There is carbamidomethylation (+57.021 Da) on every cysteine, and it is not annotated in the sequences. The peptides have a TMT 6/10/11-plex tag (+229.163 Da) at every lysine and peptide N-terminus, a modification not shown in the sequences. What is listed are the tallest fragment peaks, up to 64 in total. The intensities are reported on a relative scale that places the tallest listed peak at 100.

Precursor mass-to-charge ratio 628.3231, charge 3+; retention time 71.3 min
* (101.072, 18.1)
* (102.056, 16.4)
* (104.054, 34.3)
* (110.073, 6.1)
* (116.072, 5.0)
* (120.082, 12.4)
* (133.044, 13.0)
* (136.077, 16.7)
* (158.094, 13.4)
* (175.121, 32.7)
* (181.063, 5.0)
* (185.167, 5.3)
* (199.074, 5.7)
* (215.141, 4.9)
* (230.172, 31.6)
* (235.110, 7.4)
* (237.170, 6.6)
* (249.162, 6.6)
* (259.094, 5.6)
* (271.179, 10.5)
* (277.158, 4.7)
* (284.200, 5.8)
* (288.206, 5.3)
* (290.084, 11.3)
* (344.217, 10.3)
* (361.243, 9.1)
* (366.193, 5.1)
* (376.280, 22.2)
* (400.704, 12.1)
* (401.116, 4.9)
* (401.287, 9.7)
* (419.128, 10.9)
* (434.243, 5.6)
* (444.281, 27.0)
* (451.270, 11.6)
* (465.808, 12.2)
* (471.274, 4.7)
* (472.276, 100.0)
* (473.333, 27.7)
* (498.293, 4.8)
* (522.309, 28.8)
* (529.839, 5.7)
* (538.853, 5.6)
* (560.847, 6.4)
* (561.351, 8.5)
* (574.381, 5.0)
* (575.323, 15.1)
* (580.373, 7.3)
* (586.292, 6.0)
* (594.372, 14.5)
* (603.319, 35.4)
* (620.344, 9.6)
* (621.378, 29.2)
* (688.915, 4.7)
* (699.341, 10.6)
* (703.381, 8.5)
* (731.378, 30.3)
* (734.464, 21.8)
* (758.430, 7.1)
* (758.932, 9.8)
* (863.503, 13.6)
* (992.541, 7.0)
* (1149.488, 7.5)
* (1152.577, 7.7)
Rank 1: GGQMQCEELVAYLR
Est. probability: 99%
Modifications: only the fixed ones; Theoretical neutral mass: 1881.9280 Da; Precursor mass error: +10.3 ppm; Intensity explained: 69%; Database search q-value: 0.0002; Source protein: Integrin alpha-V (Itgav, P43406); Protein positions: 560-573; Order not shown by the fragments: G1-G2, C6-E7
Annotated peaks:
* (101.072, 18.1) <immonium Q>
* (102.056, 16.4) <immonium E>
* (104.054, 34.3) <immonium M>
* (110.073, 6.1) <none>
* (116.072, 5.0) <none>
* (120.082, 12.4) <none>
* (133.044, 13.0) <immonium C(cam)>
* (136.077, 16.7) <immonium Y>
* (158.094, 13.4) <y1-NH3>
* (175.121, 32.7) <y1>
* (181.063, 5.0) <none>
* (185.167, 5.3) <none>
* (199.074, 5.7) <none>
* (215.141, 4.9) <none>
* (230.172, 31.6) <cleaved tag>
* (235.110, 7.4) <internal-AY>
* (237.170, 6.6) <none>
* (249.162, 6.6) <internal-YL-CO>
* (259.094, 5.6) <internal-EE>
* (271.179, 10.5) <y2-NH3>
* (277.158, 4.7) <internal-YL>
* (284.200, 5.8) <internal-LVA>
* (288.206, 5.3) <y2>
* (290.084, 11.3) <internal-CE>
* (344.217, 10.3) <b2>
* (361.243, 9.1) <none>
* (366.193, 5.1) <none>
* (376.280, 22.2) <none>
* (400.704, 12.1) <none>
* (401.116, 4.9) <internal-CEE-H2O>
* (401.287, 9.7) <none>
* (419.128, 10.9) <internal-CEE>
* (434.243, 5.6) <y3-NH3>
* (444.281, 27.0) <a3>
* (451.270, 11.6) <y3>
* (465.808, 12.2) <none>
* (471.274, 4.7) <none>
* (472.276, 100.0) <b3>
* (473.333, 27.7) <none>
* (498.293, 4.8) <none>
* (522.309, 28.8) <y4>
* (529.839, 5.7) <none>
* (538.853, 5.6) <none>
* (560.847, 6.4) <none>
* (561.351, 8.5) <none>
* (574.381, 5.0) <none>
* (575.323, 15.1) <a4>
* (580.373, 7.3) <none>
* (586.292, 6.0) <b4-NH3>
* (594.372, 14.5) <none>
* (603.319, 35.4) <b4>
* (620.344, 9.6) <none>
* (621.378, 29.2) <y5>
* (688.915, 4.7) <none>
* (699.341, 10.6) <none>
* (703.381, 8.5) <a5>
* (731.378, 30.3) <b5>
* (734.464, 21.8) <y6>
* (758.430, 7.1) <none>
* (758.932, 9.8) <none>
* (863.503, 13.6) <y7>
* (992.541, 7.0) <none>
* (1149.488, 7.5) <none>
* (1152.577, 7.7) <y9>

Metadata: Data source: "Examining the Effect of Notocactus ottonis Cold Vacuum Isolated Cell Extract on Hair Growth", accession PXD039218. Skin proteins extracted, FASP trypsin digestion, TMT 10-plex labelling, basic pH reversed-phase stage-tip fractionation into 12 fractions, LC-MS/MS on Q Exactive. Sample details: organism: Mus musculus; material: skin; treatment: vehicle (propylene glycol, ethanol, water); time: 1 week; fraction: 4. Proteins were cut into peptides with trypsin. Spectra were recorded on Q Exactive using HCD fragmentation.